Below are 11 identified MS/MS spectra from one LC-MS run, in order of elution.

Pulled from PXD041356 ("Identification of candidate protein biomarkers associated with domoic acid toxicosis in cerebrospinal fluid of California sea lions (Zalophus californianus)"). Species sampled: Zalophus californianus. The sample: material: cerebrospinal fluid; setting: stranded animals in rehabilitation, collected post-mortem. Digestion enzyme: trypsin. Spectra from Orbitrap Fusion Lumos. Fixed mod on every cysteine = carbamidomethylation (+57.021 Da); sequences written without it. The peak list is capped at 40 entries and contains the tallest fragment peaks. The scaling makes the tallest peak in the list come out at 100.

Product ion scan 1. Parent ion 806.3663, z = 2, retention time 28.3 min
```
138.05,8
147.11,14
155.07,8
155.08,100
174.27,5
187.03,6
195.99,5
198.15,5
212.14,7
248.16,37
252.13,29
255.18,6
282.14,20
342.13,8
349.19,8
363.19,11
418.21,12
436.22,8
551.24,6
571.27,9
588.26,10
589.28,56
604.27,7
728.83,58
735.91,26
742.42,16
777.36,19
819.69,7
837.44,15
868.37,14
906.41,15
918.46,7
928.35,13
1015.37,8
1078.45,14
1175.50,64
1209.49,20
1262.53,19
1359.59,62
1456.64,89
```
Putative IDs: {"GPPPSPGDESTPEDTK isolated at M+1": "99%"}
Bond coverage: 11 of 15
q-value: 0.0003
Protein: Membrane cofactor protein-like isoform X1 (LOC113933204, A0A6P9EXX2)
Protein positions: 556-571
Fragment assignments:
147.11,y1 +K
248.16,y2 +T
363.19,y3 +D
589.28,y5 +PE
777.36,y7 +ST
906.41,y8 +E
1078.45,y10 +GD
1175.50,y11 +P
588.26,y11 2+
1262.53,y12 +S
1359.59,y13 +P
1456.64,y14 +P
728.83,y14 2+
155.08,b2 +GP
252.13,b3 +P
349.19,b4 +P
436.22,b5 +S
571.27,y5-H2O
418.21,b5-H2O
282.14,internal PPS
342.13,internal PED

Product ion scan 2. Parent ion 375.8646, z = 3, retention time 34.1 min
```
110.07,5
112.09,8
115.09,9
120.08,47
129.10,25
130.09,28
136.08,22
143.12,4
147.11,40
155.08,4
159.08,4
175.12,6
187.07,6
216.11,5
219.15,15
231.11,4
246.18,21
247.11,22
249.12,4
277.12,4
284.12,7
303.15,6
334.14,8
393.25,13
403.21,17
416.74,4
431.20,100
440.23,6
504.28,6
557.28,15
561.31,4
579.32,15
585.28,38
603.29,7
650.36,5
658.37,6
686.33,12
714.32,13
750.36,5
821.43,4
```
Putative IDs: {"EYRPGEFVK isolated at M+1": "99%"}
Bond coverage: 6 of 8
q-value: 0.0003
Protein: Complement C4-B-like (LOC113927201, A0A6J2DQU4)
Protein positions: 579-587
Fragment assignments:
147.11,y1 +K
246.18,y2 +V
393.25,y3 +F
579.32,y5 +GE
416.74,y7 2+ +RP
603.29,b5
129.10,y1-H2O
130.09,y1-NH3
504.28,y4-H2O
561.31,y5-H2O
431.20,b3-H2O
216.11,b3-H2O 2+
585.28,b5-H2O
714.32,b6-H2O
155.08,internal PG
159.08,internal GE-CO
187.07,internal GE
249.12,internal EF-CO
277.12,internal EF
284.12,internal PGE
334.14,internal GEF
440.23,internal RPGE
112.09,Imm-R-NH3
120.08,Imm-F
136.08,Imm-Y

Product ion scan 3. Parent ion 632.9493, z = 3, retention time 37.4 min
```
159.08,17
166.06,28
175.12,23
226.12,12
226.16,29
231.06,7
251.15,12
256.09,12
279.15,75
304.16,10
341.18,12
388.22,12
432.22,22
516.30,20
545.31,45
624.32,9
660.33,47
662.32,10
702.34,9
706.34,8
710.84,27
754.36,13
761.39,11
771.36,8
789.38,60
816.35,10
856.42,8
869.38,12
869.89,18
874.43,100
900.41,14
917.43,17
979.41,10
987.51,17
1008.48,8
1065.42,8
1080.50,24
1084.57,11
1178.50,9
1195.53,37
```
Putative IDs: {"GTDDSPKDYQEDLQER isolated at M+1": "99%"}
Bond coverage: 13 of 15
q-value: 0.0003
Fragment assignments:
175.12,y1 +R
304.16,y2 +E
432.22,y3 +Q
545.31,y4 +L
660.33,y5 +D
789.38,y6 +E
917.43,y7 +Q
1080.50,y8 +Y
1195.53,y9 +D
662.32,y10 2+ +K
710.84,y11 2+ +P
754.36,y12 2+ +S
869.38,y14 2+ +DD
159.08,b2 +GT
816.35,b8
979.41,b9 +Y
771.36,y6-H2O
900.41,y7-NH3
1178.50,y9-NH3
256.09,b3-H2O
226.16,internal PK
231.06,internal DD
341.18,internal PKD
869.89,y14 2+ isotope

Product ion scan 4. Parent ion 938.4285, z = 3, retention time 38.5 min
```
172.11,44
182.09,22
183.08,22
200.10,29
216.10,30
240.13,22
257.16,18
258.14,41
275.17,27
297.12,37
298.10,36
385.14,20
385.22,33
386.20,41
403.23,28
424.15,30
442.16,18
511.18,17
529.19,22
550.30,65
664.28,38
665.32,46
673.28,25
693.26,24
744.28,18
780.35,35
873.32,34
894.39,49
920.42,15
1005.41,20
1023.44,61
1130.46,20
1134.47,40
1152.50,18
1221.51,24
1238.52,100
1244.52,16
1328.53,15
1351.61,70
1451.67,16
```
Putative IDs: {"QADSGSSEEKQNTVLSQENDDFQQK isolated at M+1": "90%"}
Bond coverage: 10 of 24
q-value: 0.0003
Protein: Osteopontin isoform X2 (SPP1, A0A6J2DJ93)
Protein positions: 21-45
Fragment assignments:
275.17,y2 +QK
403.23,y3 +Q
550.30,y4 +F
665.32,y5 +D
780.35,y6 +D
894.39,y7 +N
1023.44,y8 +E
1238.52,y10 +SQ
1351.61,y11 +L
200.10,b2 +QA
257.16,y2-H2O
258.14,y2-NH3
385.22,y3-H2O
386.20,y3-NH3
1134.47,y9-NH3
1221.51,y10-NH3
182.09,b2-H2O
183.08,b2-NH3
297.12,b3-H2O
298.10,b3-NH3
385.14,b4-NH3
442.16,b5-NH3
529.19,b6-NH3
744.28,b8-H2O
873.32,b9-H2O
1130.46,b11-NH3
673.28,b13-NH3 2+
172.11,a2
216.10,internal NT

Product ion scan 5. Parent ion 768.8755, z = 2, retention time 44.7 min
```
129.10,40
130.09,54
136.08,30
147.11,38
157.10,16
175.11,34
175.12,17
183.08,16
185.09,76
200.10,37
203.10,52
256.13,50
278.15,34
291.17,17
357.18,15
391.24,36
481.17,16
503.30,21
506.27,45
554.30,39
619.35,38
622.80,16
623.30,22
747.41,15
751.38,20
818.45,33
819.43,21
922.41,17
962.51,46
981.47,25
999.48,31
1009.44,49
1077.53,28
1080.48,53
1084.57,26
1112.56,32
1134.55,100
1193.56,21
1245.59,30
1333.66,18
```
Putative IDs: {"TTAQGDGSAQLDLMK isolated at M+1": "99%"}
Bond coverage: 11 of 14
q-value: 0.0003
Protein: Fatty acid synthase (FASN, A0A6J2FN53)
Protein positions: 2121-2135
Fragment assignments:
147.11,y1 +K
278.15,y2 +M
391.24,y3 +L
506.27,y4 +D
619.35,y5 +L
747.41,y6 +Q
818.45,y7 +A
962.51,y9 +GS
1077.53,y10 +D
1134.55,y11 +G
1333.66,y13 +AQ
203.10,b2 +TT
129.10,y1-H2O
130.09,y1-NH3
1245.59,y12-NH3
622.80,y12-H2O 2+
623.30,y12-NH3 2+
185.09,b2-H2O
256.13,b3-H2O
175.11,a2
200.10,internal AQ
357.18,internal QLD

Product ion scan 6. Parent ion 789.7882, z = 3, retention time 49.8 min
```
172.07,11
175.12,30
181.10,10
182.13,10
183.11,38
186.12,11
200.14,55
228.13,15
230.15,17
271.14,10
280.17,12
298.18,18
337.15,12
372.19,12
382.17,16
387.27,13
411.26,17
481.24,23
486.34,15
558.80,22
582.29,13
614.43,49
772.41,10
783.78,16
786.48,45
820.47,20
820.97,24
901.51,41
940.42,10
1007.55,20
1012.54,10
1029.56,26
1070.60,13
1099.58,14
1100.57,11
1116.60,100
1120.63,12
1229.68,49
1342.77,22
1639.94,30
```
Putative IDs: {"QVGNVTKPTVIISQDGDKVVIR isolated at M+1": "85%", "QVGN[Deamidated]VTKPTVIISQDGDKVVIR": "15%"}
A deamidated peptide is hard to tell from a heavier isotope of the unmodified one.
Bond coverage: 12 of 21
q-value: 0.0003
Protein: Fatty acid-binding protein, brain (FABP7, A0A6J2DU24)
Protein positions: 32-53
Fragment assignments (best match):
175.12,y1 +R
387.27,y3 +VI
486.34,y4 +V
614.43,y5 +K
786.48,y7 +GD
901.51,y8 +D
1029.56,y9 +Q
1116.60,y10 +S
558.80,y10 2+
1229.68,y11 +I
1342.77,y12 +I
1639.94,y15 +PTV
820.47,y15 2+
228.13,b2 +QV
1012.54,y9-NH3
1099.58,y10-NH3
382.17,b4-NH3
481.24,b5-NH3
582.29,b6-NH3
1007.55,b10-NH3
1120.63,b11-NH3
200.14,a2
783.78,parent-NH3 3+
172.07,internal GN
230.15,internal TK
271.14,internal VGN
280.17,internal PTV-H2O
298.18,internal PTV
372.19,internal GNVT
411.26,internal PTVI
820.97,y15 2+ isotope

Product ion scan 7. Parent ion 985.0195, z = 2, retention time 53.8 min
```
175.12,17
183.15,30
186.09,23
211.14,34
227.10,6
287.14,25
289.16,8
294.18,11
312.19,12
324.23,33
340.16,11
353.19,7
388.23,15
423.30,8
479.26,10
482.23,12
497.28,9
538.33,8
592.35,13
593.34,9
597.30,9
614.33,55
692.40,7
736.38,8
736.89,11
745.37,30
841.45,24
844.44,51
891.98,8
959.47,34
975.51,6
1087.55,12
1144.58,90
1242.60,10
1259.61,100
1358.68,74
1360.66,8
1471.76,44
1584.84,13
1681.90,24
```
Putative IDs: {"ANTPILVDGKDVMPEVNR isolated at M+1": "99%"}
Bond coverage: 15 of 17
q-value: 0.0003
Protein: Glucose-6-phosphate isomerase (GPI, A0A6J2F081)
Protein positions: 107-124
Fragment assignments:
175.12,y1 +R
289.16,y2 +N
388.23,y3 +V
614.33,y5 +PE
745.37,y6 +M
844.44,y7 +V
959.47,y8 +D
1087.55,y9 +K
1144.58,y10 +G
1259.61,y11 +D
1358.68,y12 +V
1471.76,y13 +L
736.38,y13 2+
1584.84,y14 +I
1681.90,y15 +P
841.45,y15 2+
891.98,y16 2+ +T
186.09,b2 +AN
287.14,b3 +T
497.28,b5 +PI
597.30,y5-NH3
479.26,b5-H2O
592.35,b6-H2O
692.40,b7-NH3
975.51,parent-H2O 2+
183.15,internal PI-CO
211.14,internal PI
227.10,internal PE
294.18,internal TPI-H2O
312.19,internal TPI
324.23,internal PIL
423.30,internal PILV
538.33,internal PILVD
736.89,y13 2+ isotope

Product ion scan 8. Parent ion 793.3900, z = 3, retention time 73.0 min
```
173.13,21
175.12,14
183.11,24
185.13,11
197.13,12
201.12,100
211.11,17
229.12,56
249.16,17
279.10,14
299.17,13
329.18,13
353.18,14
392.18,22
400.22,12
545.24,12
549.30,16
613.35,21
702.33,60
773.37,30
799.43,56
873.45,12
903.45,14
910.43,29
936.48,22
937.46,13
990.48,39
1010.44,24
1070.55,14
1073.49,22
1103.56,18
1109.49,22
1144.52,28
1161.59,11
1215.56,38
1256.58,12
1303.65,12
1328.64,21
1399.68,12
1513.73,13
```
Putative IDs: {"EVIYDMLNALAAYHAPEEAEK isolated at M+1": "99%"}
Bond coverage: 10 of 20
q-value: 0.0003
Protein: E3 ubiquitin-protein ligase HUWE1 (HUWE1, A0A6J2EAX9)
Protein positions: 1996-2016
Fragment assignments:
702.33,y6
773.37,y7 +A
910.43,y8 +H
1073.49,y9 +Y
1144.52,y10 +A
1215.56,y11 +A
1328.64,y12 +L
1399.68,y13 +A
1513.73,y14 +N
229.12,b2 +EV
329.18,y3-H2O
211.11,b2-H2O
201.12,a2
185.13,internal AL
279.10,internal YD
299.17,internal LNA
392.18,internal IYD

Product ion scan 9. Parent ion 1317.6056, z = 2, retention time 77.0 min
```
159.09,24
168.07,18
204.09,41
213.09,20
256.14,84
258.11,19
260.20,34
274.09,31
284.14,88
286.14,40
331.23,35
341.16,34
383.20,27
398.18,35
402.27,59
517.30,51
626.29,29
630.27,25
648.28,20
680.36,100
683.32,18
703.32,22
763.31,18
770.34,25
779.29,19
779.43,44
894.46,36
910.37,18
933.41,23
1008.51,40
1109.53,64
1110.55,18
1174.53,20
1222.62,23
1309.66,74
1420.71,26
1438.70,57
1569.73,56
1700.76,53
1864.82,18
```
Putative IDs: {"VADPWGGSYMMESLTNDVYDAALK isolated at M+1": "99%"}
Bond coverage: 19 of 23
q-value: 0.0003
Protein: Methylmalonyl-CoA mutase, mitochondrial (MMUT, A0A6J2DPJ6)
Protein positions: 421-444
Fragment assignments:
260.20,y2 +LK
331.23,y3 +A
402.27,y4 +A
517.30,y5 +D
680.36,y6 +Y
779.43,y7 +V
894.46,y8 +D
1008.51,y9 +N
1109.53,y10 +T
1222.62,y11 +L
1309.66,y12 +S
1438.70,y13 +E
1569.73,y14 +M
1700.76,y15 +M
1174.53,y21 2+
286.14,b3 +VAD
383.20,b4 +P
626.29,b6 +WG
683.32,b7 +G
770.34,b8 +S
933.41,b9 +Y
1420.71,y13-H2O
213.09,internal DP
256.14,internal PW-CO
258.11,internal DAA
284.14,internal PW
341.16,internal PWG
398.18,internal PWGG
648.28,internal PWGGSY
159.09,Imm-W

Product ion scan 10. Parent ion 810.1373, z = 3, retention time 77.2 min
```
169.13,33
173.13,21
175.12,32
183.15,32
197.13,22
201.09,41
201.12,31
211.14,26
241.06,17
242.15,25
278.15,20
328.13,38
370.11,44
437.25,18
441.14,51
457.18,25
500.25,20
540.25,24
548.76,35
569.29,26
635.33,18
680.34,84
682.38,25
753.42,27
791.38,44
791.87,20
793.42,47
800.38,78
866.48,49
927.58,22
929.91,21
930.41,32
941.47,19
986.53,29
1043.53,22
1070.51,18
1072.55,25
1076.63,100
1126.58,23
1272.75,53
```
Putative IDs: {"GAILNISSASGIAPVPLLAIYSATK isolated at M+1": "90%"}
Bond coverage: 6 of 24
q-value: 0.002
Protein: Very-long-chain 3-oxoacyl-CoA reductase (HSD17B12, A0A6J2BUR9)
Protein positions: 182-206
Fragment assignments:
569.29,y5
682.38,y6 +I
753.42,y7 +A
1076.63,y10 +PLL
1272.75,y12 +PV
242.15,b3 +GAI

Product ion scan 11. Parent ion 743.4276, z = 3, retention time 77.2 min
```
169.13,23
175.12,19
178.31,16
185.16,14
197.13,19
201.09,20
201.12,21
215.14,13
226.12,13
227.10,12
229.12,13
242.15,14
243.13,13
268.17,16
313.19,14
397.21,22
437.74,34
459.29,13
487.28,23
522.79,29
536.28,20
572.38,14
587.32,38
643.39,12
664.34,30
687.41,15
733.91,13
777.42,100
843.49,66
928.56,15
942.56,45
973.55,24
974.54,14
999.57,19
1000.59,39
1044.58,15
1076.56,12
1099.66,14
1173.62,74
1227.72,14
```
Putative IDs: {"N[Deamidated]GHIIQLPVAEIVVGDIAQIK": "90%"}
Bond coverage: 12 of 20
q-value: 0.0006
Protein: Calcium-transporting ATPase (ATP2B4, A0A6J2ED73)
Protein positions: 195-215
Fragment assignments:
459.29,y4
572.38,y5 +I
687.41,y6 +D
843.49,y8 +VG
942.56,y9 +V
536.28,b5
664.34,b6 +Q
777.42,b7 +L
437.74,b8 2+ +P
973.55,b9 +V
487.28,b9 2+
1044.58,b10 +A
522.79,b10 2+
1173.62,b11 +E
587.32,b11 2+
169.13,internal PV-CO
197.13,internal PV
201.09,internal AE
201.12,internal DI-CO
215.14,internal EI-CO
229.12,internal DI
242.15,internal IQ
243.13,internal EI
268.17,internal PVA
313.19,internal IAQ
397.21,internal PVAE